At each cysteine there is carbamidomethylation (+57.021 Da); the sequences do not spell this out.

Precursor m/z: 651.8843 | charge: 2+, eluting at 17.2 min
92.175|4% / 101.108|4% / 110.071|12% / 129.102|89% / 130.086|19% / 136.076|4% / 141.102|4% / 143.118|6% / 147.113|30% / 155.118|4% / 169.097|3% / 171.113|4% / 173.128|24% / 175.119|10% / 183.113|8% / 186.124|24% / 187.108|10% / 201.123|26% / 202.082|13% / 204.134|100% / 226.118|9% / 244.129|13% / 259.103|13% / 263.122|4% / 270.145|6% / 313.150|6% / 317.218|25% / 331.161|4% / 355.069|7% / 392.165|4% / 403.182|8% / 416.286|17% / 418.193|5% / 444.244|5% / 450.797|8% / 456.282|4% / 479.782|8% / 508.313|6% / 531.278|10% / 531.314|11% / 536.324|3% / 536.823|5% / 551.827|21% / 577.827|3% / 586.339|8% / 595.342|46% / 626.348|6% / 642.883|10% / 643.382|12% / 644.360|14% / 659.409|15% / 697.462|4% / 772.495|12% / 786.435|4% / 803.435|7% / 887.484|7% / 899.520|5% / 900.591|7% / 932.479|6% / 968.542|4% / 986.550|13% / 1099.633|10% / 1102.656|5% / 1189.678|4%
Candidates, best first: {"ISSDKIKDVIGK": "99%"}
Modifications: none
Explained intensity: 83%
Cleavages seen: 11 of 11
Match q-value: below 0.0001
Protein's organism: Aliivibrio salmonicida
Residues the ladder does not order: none
Peak labels: 147.113 [y1], 204.134 [y2], 317.218 [y3], 416.286 [y4], 531.314 [y5], 659.409 [y6], 772.495 [y7], 900.591 [y8], 450.797 [y8^2], 508.313 [y9^2], 1102.656 [y10], 551.827 [y10^2], 1189.678 [y11], 595.342 [y11^2], 201.123 [b2], 403.182 [b4], 531.278 [b5], 644.360 [b6], 887.484 [b8], 444.244 [b8^2], 986.550 [b9], 1099.633 [b10], 129.102 [y1-H2O], 130.086 [y1-NH3], 186.124 [y2-H2O], 187.108 [y2-NH3], 586.339 [y11-H2O^2], 183.113 [b2-H2O], 270.145 [b3-H2O], 626.348 [b6-H2O], 968.542 [b9-H2O], 173.128 [a2], 642.883 [p-H2O^2], 143.118 [internal IG-CO], 171.113 [internal IG], 244.129 [internal DK], 313.150 [internal SDK-H2O], 331.161 [internal SDK], 418.193 [internal SSDK], 456.282 [internal IKDV], 101.108 [imm(K)], 643.382 [p-H2O^2 13C]

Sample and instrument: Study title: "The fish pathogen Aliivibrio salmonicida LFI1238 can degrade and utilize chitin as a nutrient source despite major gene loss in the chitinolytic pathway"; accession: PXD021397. Sample source (organism): Aliivibrio salmonicida LFI1238. For digestion, trypsin was used. The instrument was Q Exactive, and the fragmentation method was HCD.